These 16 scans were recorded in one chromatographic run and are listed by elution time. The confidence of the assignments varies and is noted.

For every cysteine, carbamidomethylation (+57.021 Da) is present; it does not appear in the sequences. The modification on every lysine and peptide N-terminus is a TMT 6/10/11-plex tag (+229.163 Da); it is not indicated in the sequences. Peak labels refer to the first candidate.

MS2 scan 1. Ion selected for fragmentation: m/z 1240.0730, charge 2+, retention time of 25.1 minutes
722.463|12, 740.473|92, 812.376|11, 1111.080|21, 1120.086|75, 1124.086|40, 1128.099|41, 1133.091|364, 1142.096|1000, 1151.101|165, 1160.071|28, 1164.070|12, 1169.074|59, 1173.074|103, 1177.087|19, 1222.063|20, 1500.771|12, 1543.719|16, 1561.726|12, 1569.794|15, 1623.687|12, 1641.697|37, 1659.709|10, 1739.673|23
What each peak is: 740.473 y4, 1500.771 y11, 812.376 b5, 1739.673 b13, 722.463 y4-H2O, 1569.794 y12-H3PO4, 1641.697 b13-H3PO4
Interpretation: TTS[Phospho]NVS[Phospho]TNNTTNDHARK (prob. 25%) or T[Phospho]TSNVS[Phospho]TNNTTNDHARK (prob. 15%) or TT[Phospho]SNVS[Phospho]TNNTTNDHARK (prob. 10%) or none of these (prob. 50%)
The site of the modification is ambiguous.
Neutral mass: 2478.131 Da

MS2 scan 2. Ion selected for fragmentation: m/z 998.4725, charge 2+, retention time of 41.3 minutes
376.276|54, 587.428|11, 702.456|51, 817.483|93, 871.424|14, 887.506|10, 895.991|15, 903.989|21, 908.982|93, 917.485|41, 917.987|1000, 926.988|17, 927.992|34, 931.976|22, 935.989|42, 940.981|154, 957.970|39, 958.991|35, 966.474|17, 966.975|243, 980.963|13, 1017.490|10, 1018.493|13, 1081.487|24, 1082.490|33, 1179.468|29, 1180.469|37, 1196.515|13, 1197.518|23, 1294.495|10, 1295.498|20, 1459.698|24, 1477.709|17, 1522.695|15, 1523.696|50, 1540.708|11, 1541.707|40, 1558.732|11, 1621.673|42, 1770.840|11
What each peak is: 376.276 y1, 1179.468 y7, 1294.495 y8, 587.428 b1, 702.456 b2, 817.483 b3, 1081.487 y7-H3PO4, 1196.515 y8-H3PO4, 966.474 b4-H2O, 1522.695 b9-H3PO4, 1180.469 y7 isotope
Interpretation: KDDS[Phospho]MEM[Oxidation]NDK (prob. 45%) or KDDS[Phospho]M[Oxidation]EMNDK (prob. 45%)
The site of the modification is ambiguous.
Neutral mass: 1994.930 Da

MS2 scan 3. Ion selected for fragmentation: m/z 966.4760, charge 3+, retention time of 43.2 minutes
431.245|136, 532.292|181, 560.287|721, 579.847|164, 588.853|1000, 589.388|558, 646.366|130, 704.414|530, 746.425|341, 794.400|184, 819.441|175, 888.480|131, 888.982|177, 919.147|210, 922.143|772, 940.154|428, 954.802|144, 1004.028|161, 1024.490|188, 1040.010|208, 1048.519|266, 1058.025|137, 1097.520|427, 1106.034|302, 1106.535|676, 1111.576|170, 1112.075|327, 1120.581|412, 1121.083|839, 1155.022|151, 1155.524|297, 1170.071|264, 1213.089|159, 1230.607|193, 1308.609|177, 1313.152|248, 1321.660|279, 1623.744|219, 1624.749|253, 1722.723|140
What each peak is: 589.388 y3, 704.414 y4, 819.441 y5, 588.853 y6++, 646.366 y7++, 746.425 y9++, 431.245 b2, 560.287 b3, 794.400 b5, 1024.490 b7, 1155.022 b16++, 579.847 y6-H2O++, 888.480 y12-H3PO4++, 1120.581 y16-H3PO4++, 1308.609 b10-H3PO4, 1623.744 b13-H3PO4, 1048.519 b15-H3PO4++, 1106.034 b16-H3PO4++, 532.292 a3, 888.982 y12-H3PO4++ isotope, 1106.535 b16-H3PO4++ isotope, 1121.083 y16-H3PO4++ isotope, 1155.524 b16++ isotope, 1624.749 b13-H3PO4 isotope
Interpretation: SNEPHTETNS[Phospho]SIDKDDVNK (prob. 65%) or SNEPHTET[Phospho]NSSIDKDDVNK (prob. 20%) or SNEPHTETNSS[Phospho]IDKDDVNK (prob. 10%)
The site of the modification is ambiguous.
Neutral mass: 2896.406 Da

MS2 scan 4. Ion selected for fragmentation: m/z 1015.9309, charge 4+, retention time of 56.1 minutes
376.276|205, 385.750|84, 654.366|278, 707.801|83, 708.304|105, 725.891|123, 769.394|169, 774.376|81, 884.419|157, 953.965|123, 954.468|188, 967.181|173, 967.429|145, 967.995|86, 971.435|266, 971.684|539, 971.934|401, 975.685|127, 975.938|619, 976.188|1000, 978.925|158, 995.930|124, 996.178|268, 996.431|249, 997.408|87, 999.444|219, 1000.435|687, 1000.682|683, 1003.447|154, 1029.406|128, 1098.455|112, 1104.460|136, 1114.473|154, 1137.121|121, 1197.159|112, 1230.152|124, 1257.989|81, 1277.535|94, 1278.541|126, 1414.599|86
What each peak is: 376.276 y1, 654.366 y3, 769.394 y4, 884.419 y5, 999.444 y6, 1114.473 y7, 1277.535 y8, 1414.599 y9, 707.801 y9++, 774.376 b9++, 385.750 b3-H3PO4++, 953.965 b13-H3PO4++, 708.304 y9++ isotope, 954.468 b13-H3PO4++ isotope, 1278.541 y8 isotope
Interpretation: KNS[Phospho]YSLNSDNNNDHM[Oxidation]QDDHYDDDDYDK (prob. 75%) or KNSYS[Phospho]LNSDNNNDHM[Oxidation]QDDHYDDDDYDK (prob. 10%) or KNSYSLNS[Phospho]DNNNDHM[Oxidation]QDDHYDDDDYDK (prob. 5%)
The site of the modification is ambiguous.
Neutral mass: 4059.694 Da

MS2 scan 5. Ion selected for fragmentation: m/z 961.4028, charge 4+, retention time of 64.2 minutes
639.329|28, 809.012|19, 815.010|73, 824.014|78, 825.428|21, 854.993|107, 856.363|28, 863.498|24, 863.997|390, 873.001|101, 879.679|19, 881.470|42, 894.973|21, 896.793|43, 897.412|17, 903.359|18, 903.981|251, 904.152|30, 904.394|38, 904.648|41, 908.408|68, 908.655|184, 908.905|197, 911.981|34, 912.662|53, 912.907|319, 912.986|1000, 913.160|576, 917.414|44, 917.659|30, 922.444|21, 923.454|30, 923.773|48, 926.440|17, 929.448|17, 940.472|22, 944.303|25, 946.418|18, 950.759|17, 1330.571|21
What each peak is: 639.329 y5, 825.428 y7, 926.440 b5, 922.444 y8-NH3, 1330.571 b9-H3PO4
Interpretation: YFEQEYGS[Phospho]DQHDQRNNS[Phospho]MDAVNSVNHVNR (prob. 55%) or none of these (prob. 45%)
Neutral mass: 3841.582 Da

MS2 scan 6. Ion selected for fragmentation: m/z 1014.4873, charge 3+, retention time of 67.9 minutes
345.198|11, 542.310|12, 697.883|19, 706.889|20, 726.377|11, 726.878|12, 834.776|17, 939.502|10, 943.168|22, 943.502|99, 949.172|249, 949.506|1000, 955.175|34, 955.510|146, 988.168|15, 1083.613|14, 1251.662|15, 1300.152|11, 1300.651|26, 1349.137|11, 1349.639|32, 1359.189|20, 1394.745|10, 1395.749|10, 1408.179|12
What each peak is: 706.889 y7++, 1349.137 y18++, 345.198 b1, 1083.613 b8, 542.310 b8++, 1395.749 y7-NH3, 697.883 y7-H2O++, 1300.152 y18-H3PO4++, 1300.651 y18-H3PO4++ isotope, 1349.639 y18++ isotope
Interpretation: DGAIINNRPS[Phospho]S[Phospho]DEEYKEEK (prob. 50%) or none of these (prob. 50%)
Neutral mass: 3040.440 Da

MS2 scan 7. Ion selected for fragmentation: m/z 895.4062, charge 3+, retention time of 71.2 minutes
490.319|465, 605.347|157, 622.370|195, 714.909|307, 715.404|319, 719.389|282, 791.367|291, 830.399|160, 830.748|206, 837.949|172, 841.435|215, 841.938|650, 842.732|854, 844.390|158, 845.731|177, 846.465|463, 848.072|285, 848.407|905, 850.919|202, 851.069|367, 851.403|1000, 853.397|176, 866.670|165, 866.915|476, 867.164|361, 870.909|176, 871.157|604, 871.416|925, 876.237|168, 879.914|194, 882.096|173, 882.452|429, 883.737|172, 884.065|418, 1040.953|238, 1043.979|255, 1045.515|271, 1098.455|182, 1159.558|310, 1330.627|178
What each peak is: 490.319 y2, 605.347 y3, 719.389 y4, 882.452 y5, 1045.515 y6, 1159.558 y7, 1330.627 y9, 791.367 y11++
Interpretation: TTS[Phospho]FELDHNGNNYYNDNK (prob. 55%) or TT[Phospho]SFELDHNGNNYYNDNK (prob. 20%) or T[Phospho]TSFELDHNGNNYYNDNK (prob. 15%)
The site of the modification is ambiguous.
Neutral mass: 2683.197 Da

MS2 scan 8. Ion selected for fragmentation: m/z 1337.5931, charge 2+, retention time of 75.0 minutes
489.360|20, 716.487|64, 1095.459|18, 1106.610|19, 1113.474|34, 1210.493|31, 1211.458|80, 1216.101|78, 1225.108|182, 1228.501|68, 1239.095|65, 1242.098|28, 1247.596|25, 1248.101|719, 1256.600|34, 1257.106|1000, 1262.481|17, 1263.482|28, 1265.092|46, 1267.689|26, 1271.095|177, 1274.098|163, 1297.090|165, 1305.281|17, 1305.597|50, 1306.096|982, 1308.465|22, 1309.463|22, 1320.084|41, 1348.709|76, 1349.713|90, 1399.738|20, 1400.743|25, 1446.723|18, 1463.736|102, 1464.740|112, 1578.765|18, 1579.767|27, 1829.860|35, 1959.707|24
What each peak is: 489.360 y2, 716.487 y5, 1106.610 y8, 1348.709 y10, 1463.736 y11, 1578.765 y12, 1211.458 b8, 1399.738 y11-CH4SO, 1113.474 b8-H3PO4, 1228.501 b9-H3PO4, 1262.481 b9-CH4SO, 1308.465 b9-H2O, 1305.597 parent-CH4SO++, 1309.463 b9-H2O isotope, 1349.713 y10 isotope, 1400.743 y11-CH4SO isotope, 1464.740 y11 isotope, 1579.767 y12 isotope
Interpretation: SSTNM[Oxidation]S[Phospho]YDDNQNM[Oxidation]EGGLLK (prob. 35%) or S[Phospho]STNM[Oxidation]SYDDNQNM[Oxidation]EGGLLK (prob. 30%) or SS[Phospho]TNM[Oxidation]SYDDNQNM[Oxidation]EGGLLK (prob. 20%) or SST[Phospho]NM[Oxidation]SYDDNQNM[Oxidation]EGGLLK (prob. 5%)
The site of the modification is ambiguous.
Neutral mass: 2673.172 Da

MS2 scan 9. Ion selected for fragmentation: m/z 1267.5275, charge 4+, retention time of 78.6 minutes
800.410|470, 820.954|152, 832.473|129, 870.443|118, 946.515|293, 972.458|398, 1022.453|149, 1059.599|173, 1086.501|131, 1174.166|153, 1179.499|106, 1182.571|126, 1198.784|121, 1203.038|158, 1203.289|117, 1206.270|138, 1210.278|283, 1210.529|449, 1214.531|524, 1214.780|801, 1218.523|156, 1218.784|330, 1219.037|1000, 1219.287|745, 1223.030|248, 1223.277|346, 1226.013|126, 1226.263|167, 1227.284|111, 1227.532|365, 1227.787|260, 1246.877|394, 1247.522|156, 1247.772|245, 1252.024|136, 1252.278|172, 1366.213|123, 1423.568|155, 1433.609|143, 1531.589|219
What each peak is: 832.473 y5, 946.515 y6, 1059.599 y7, 1179.499 y27+++, 800.410 b5, 972.458 b7, 1086.501 b8, 1531.589 b11, 1433.609 b11-H3PO4
Interpretation: LNNNDGDNS[Phospho]YDNENDM[Oxidation]INNDYNERHSGNNS[Phospho]YINNNLDK (prob. 25%) or LNNNDGDNS[Phospho]YDNENDM[Oxidation]INNDYNERHS[Phospho]GNNSYINNNLDK (prob. 25%) or none of these (prob. 50%)
The site of the modification is ambiguous.
Neutral mass: 5066.081 Da

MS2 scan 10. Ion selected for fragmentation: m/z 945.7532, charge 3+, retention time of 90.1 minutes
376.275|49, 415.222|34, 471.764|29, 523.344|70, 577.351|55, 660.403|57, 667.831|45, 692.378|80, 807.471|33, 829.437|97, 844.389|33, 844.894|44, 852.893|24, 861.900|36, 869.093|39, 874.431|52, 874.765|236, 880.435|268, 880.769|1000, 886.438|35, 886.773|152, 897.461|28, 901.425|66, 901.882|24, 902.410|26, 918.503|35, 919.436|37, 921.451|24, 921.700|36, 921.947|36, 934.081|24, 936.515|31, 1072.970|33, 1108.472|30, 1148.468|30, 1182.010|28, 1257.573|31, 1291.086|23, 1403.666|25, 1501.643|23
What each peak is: 376.275 y1, 523.344 y2, 660.403 y3, 807.471 y4, 936.515 y5, 844.389 y11++, 1148.468 b7, 918.503 y5-H2O, 844.894 y11++ isotope
Interpretation: SRS[Phospho]S[Phospho]NNIYTNEEDEFHFK (prob. 45%) or S[Phospho]RSS[Phospho]NNIYTNEEDEFHFK (prob. 20%) or S[Phospho]RS[Phospho]SNNIYTNEEDEFHFK (prob. 20%) or none of these (prob. 15%)
The site of the modification is ambiguous.
Neutral mass: 2834.238 Da

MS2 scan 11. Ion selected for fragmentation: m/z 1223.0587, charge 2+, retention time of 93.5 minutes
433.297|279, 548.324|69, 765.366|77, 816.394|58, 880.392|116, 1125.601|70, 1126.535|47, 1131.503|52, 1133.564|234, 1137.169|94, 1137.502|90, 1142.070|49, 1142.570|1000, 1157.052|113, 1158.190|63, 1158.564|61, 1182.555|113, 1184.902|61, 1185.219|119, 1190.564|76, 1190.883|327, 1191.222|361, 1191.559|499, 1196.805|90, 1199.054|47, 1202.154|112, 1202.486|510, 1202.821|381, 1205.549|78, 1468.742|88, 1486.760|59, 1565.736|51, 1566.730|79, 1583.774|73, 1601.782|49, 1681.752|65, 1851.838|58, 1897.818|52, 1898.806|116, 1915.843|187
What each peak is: 433.297 y2, 548.324 y3, 1205.549 y8, 1565.736 y11, 765.366 b5, 880.392 b6, 1126.535 b8, 1897.818 b14, 816.394 b6-CH4SO, 1566.730 y11 isotope, 1898.806 b14 isotope
Interpretation: SM[Oxidation]SVDDFVNNNS[Phospho]YVDGK (prob. 60%) or SM[Oxidation]SVDDFVNNNSY[Phospho]VDGK (prob. 30%)
The site of the modification is ambiguous.
Neutral mass: 2444.103 Da

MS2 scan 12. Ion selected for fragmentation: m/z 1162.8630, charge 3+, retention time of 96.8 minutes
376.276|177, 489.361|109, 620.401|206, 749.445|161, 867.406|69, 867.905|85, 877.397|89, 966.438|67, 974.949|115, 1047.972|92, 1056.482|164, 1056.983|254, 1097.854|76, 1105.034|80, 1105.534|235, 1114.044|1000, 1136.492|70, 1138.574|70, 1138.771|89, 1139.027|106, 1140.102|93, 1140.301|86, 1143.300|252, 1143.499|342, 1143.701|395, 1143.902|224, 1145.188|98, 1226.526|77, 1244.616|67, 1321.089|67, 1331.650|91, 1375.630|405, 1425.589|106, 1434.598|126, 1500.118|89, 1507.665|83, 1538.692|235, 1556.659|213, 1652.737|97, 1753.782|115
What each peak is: 376.276 y1, 489.361 y2, 620.401 y3, 749.445 y4, 1244.616 y8, 1331.650 y9, 867.406 y13++, 974.949 y15++, 1056.482 y16++, 1375.630 b11, 1538.692 b12, 1652.737 b13, 1753.782 b14, 966.438 y15-NH3++, 1047.972 y16-NH3++, 867.905 y13++ isotope, 1056.983 y16++ isotope
Interpretation: GNQNDSTNDSIYNTSSNNSS[Phospho]NTLEMLK (prob. 50%) or GNQNDSTNDSIYNTSSNNSSNT[Phospho]LEMLK (prob. 35%) or none of these (prob. 15%)
The site of the modification is ambiguous.
Neutral mass: 3485.567 Da

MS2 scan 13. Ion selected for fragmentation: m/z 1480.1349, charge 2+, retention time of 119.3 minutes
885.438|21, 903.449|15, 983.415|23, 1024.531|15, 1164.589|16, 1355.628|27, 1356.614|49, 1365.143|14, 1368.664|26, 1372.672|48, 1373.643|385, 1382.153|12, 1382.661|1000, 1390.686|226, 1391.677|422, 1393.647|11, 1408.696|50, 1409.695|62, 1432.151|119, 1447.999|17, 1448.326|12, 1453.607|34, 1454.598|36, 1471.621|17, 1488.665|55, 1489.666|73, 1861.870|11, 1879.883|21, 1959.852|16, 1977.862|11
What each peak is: 1024.531 y6, 1488.665 y10, 983.415 b6, 1471.621 b10, 1164.589 y8-H3PO4, 1390.686 y10-H3PO4, 1959.852 y14-NH3, 885.438 b6-H3PO4, 1373.643 b10-H3PO4, 1453.607 b10-H2O, 1454.598 b10-NH3, 1489.666 y10 isotope
Interpretation: S[Phospho]NSRNDEMLDPEAS[Phospho]FWGEEK (prob. 35%) or SNS[Phospho]RNDEMLDPEAS[Phospho]FWGEEK (prob. 25%) or none of these (prob. 40%)
The site of the modification is ambiguous.
Neutral mass: 2958.255 Da

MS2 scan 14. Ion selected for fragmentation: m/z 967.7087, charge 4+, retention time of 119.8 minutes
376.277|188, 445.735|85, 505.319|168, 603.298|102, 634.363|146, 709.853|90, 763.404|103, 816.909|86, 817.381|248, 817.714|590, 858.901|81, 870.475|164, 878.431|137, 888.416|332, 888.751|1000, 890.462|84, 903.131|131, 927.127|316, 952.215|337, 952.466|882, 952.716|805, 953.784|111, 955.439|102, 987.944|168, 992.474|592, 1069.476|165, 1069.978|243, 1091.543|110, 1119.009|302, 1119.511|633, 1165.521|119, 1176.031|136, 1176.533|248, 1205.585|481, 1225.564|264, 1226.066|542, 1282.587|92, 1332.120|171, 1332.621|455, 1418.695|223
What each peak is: 376.277 y1, 505.319 y2, 634.363 y3, 763.404 y4, 878.431 y5, 992.474 y6, 1091.543 y7, 1205.585 y8, 603.298 y8++, 1418.695 y10, 709.853 y10++, 858.901 b11++, 987.944 b13++, 1069.476 b14++, 1119.009 b15++, 1176.031 b16++, 1225.564 b17++, 1282.587 b18++, 1332.120 b19++, 1069.978 b14++ isotope, 1119.511 b15++ isotope, 1176.533 b16++ isotope, 1226.066 b17++ isotope, 1332.621 b19++ isotope
Interpretation: KGDNTS[Phospho]LSDMEEEYVNVNVNVNDEEEK (prob. 40%) or KGDNTSLS[Phospho]DMEEEYVNVNVNVNDEEEK (prob. 40%) or KGDNT[Phospho]SLSDMEEEYVNVNVNVNDEEEK (prob. 15%)
The site of the modification is ambiguous.
Neutral mass: 3866.806 Da

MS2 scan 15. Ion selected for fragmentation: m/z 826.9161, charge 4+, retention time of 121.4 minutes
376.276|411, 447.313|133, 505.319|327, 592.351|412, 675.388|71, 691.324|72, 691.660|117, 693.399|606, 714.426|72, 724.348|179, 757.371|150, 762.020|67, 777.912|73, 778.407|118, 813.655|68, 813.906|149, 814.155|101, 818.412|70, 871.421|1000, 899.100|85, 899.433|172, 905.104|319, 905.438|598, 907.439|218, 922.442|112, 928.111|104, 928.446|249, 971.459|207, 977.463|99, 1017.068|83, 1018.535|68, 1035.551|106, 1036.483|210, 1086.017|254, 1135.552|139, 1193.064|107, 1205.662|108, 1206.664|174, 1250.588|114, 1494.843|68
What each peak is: 376.276 y1, 505.319 y2, 592.351 y3, 693.399 y4, 1035.551 y7, 907.439 b12++, 1036.483 b14++, 1086.017 b15++, 1135.552 b16++, 1193.064 b17++, 675.388 y4-H2O
Interpretation: KNSNTVDS[Phospho]SENVEEVVDNLTSEK (prob. 30%) or KNSNTVDSS[Phospho]ENVEEVVDNLTSEK (prob. 30%) or KNS[Phospho]NTVDSSENVEEVVDNLTSEK (prob. 15%) or KNSNT[Phospho]VDSSENVEEVVDNLTSEK (prob. 10%)
The site of the modification is ambiguous.
Neutral mass: 3303.635 Da

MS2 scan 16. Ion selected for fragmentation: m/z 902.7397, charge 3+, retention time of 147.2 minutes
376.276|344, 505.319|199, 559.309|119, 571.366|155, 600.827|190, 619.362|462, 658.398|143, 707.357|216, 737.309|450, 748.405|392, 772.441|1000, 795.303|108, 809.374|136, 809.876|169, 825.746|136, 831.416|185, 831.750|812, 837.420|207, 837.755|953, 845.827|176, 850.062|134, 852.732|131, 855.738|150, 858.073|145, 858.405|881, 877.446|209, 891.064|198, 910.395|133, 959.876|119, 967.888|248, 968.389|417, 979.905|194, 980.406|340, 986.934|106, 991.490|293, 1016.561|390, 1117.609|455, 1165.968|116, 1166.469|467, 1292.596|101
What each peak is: 376.276 y1, 505.319 y2, 619.362 y3, 748.405 y4, 877.446 y5, 991.490 y6, 795.303 y10++, 845.827 y11++, 967.888 y13++, 571.366 b3, 658.398 b4, 772.441 b5, 1016.561 b7, 1117.609 b8, 968.389 y13++ isotope
Interpretation: DILSNPFTTS[Phospho]S[Phospho]YNEENEK (prob. 50%) or DILSNPFTT[Phospho]SS[Phospho]YNEENEK (prob. 25%) or DILSNPFTT[Phospho]S[Phospho]SYNEENEK (prob. 20%)
The site of the modification is ambiguous.
Neutral mass: 2705.197 Da

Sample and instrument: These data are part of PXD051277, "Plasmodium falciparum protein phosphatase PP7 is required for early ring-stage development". Sampled organism(s): Plasmodium falciparum 3D7. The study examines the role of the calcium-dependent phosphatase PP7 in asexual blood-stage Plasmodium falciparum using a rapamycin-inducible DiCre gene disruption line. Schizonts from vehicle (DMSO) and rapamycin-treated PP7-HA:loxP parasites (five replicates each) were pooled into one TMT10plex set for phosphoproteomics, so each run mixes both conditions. Experimental condition: strain: 3D7 DiCre PP7-HA:loxP; material: schizonts (saponin-lysed parasite pellet); medium: RPMI 1640 with Albumax II in human erythrocytes; extract: SMOAC phosphopeptide enrichment, basic reversed-phase fractionation; tmt channels: vehicle (DMSO) vs rapamycin-induced PP7 disruption, 5 each; fraction: fraction 4. Proteins were proteolysed with trypsin. Fragmentation: CID; instrument: Orbitrap Eclipse.